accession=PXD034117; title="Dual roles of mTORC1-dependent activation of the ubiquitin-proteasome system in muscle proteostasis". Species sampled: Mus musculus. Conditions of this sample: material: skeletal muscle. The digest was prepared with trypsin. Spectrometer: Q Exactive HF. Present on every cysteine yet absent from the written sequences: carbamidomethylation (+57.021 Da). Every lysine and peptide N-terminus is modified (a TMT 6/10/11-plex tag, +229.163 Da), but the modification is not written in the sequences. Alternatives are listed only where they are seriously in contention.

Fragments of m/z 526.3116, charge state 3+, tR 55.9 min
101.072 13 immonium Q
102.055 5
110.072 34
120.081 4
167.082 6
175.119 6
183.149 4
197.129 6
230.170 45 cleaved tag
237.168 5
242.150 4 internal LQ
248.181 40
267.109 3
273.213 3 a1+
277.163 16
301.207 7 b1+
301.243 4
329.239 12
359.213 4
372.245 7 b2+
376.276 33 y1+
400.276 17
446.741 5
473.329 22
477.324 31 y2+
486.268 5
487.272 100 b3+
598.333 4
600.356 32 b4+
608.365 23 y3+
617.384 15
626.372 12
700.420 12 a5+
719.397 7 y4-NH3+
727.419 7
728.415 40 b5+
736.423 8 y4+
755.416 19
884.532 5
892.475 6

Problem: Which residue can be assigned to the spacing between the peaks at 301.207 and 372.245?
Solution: Peak-to-peak difference 71.038; matches alanine (A), residue mass 71.037.

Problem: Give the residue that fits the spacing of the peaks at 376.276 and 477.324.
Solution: The difference is 101.048, which corresponds to threonine (T), residue mass 101.048.

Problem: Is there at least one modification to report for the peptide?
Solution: No modification to report.

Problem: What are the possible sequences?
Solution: AADLQIQMTK (prob. 99%)

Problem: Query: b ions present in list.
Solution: b1, b2, b3, b4 and b5.